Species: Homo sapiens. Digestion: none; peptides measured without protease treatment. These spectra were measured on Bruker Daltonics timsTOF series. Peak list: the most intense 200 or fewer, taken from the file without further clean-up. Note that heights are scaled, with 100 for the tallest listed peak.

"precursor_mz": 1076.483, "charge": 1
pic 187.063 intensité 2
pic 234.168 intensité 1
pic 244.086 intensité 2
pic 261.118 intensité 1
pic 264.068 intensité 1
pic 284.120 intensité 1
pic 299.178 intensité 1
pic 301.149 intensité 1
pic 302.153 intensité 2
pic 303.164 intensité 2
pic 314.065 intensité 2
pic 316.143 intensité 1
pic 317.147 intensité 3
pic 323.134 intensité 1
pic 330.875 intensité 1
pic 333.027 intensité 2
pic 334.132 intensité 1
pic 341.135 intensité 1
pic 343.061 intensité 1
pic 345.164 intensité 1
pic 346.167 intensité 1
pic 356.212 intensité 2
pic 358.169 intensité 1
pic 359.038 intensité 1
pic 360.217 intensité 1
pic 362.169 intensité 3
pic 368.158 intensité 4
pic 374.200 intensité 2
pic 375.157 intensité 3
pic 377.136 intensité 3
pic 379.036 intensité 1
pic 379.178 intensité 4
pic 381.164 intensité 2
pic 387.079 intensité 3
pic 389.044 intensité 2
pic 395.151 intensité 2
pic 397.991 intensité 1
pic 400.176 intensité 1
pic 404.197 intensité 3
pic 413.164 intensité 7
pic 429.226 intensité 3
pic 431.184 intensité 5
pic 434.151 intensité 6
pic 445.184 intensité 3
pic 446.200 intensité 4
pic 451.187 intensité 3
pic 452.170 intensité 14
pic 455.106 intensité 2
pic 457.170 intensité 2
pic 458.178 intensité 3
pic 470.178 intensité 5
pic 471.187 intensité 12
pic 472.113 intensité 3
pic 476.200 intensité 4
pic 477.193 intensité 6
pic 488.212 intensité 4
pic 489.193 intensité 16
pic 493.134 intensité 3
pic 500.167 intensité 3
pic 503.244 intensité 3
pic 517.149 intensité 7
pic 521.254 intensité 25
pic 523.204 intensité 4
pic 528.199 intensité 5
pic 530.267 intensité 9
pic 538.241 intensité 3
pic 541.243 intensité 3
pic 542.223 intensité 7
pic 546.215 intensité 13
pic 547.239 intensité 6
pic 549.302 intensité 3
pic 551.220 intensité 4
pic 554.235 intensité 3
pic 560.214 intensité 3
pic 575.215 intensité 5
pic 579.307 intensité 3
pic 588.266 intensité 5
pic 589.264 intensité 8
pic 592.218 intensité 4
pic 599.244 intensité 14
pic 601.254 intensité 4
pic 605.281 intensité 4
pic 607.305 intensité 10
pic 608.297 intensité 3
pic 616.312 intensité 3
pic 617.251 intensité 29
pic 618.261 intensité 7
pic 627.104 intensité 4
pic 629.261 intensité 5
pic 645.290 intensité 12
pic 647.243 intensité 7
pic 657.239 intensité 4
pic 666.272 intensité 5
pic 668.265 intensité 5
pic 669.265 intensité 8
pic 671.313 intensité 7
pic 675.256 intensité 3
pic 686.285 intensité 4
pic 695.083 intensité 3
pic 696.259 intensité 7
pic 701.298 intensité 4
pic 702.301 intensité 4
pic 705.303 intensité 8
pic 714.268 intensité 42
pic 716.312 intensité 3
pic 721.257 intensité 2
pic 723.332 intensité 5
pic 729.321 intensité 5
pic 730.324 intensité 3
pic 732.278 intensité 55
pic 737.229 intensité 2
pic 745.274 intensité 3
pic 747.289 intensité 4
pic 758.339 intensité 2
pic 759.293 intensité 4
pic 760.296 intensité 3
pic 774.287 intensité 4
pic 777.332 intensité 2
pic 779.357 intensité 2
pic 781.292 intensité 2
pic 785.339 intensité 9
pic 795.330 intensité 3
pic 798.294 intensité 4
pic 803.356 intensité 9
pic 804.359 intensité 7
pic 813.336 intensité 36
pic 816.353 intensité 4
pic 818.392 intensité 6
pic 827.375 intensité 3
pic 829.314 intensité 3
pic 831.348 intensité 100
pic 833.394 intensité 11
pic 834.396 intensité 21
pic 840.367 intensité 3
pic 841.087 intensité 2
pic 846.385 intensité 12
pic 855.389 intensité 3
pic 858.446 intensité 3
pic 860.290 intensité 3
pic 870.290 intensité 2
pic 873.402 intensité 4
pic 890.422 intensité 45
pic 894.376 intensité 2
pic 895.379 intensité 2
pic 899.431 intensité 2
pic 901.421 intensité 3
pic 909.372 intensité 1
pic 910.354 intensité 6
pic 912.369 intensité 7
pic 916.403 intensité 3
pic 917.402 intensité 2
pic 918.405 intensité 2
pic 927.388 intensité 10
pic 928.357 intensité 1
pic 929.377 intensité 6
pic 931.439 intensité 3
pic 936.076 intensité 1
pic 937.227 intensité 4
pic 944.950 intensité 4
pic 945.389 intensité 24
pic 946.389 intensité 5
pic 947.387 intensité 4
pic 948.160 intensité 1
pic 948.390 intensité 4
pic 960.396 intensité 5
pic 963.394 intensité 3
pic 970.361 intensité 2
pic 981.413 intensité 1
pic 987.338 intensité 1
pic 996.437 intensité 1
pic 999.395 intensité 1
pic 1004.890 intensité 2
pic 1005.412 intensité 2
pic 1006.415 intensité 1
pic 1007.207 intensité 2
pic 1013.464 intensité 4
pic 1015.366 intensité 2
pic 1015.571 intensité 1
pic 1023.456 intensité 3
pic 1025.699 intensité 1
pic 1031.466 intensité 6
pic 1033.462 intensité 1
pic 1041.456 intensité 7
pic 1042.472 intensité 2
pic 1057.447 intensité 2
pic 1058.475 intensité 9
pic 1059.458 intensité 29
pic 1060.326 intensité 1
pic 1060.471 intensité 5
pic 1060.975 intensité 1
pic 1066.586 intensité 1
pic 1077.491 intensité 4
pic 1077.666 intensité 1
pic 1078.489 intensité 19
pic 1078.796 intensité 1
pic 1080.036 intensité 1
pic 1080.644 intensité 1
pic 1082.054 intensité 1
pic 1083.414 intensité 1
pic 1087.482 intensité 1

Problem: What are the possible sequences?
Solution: GEGPEFDVNL
ID confidence: 99%

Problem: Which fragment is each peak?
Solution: internal-EGP at 284.120, internal-FDV at 362.169, internal-EGPE at 413.164, internal-GPEF at 431.184, b5-H2O at 452.170, b5 at 470.178, internal-PEFD at 489.193, internal-PEFDV at 588.266, a6 at 589.264, b6-H2O at 599.244, y5 at 607.305, b6 at 617.251, b6+i at 618.261, internal-PEFDVN at 702.301, b7-H2O at 714.268, b7 at 732.278, a8 at 803.356, a8+i at 804.359, b8-H2O at 813.336, b8 at 831.348, y7 at 833.394, y8-NH3 at 873.402, y8 at 890.422, a9 at 917.402, a9+i at 918.405, b9-H2O at 927.388, b9-NH3 at 928.357, b9 at 945.389, b9+i at 946.389, b9+2i at 947.387, b9+3i at 948.390, prec-H2O at 1058.475, prec-NH3 at 1059.458, prec-NH3+i at 1060.471

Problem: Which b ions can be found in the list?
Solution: b5, b6, b7, b8 and b9.

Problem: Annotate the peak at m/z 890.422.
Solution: m/z 890.422 is assigned as y8, that is, the last 8 residues (GPEFDVNL), charge 1+.

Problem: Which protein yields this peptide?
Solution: Neuroblast differentiation-associated protein AHNAK (AHNAK, Q09666), residues 1013 to 1022.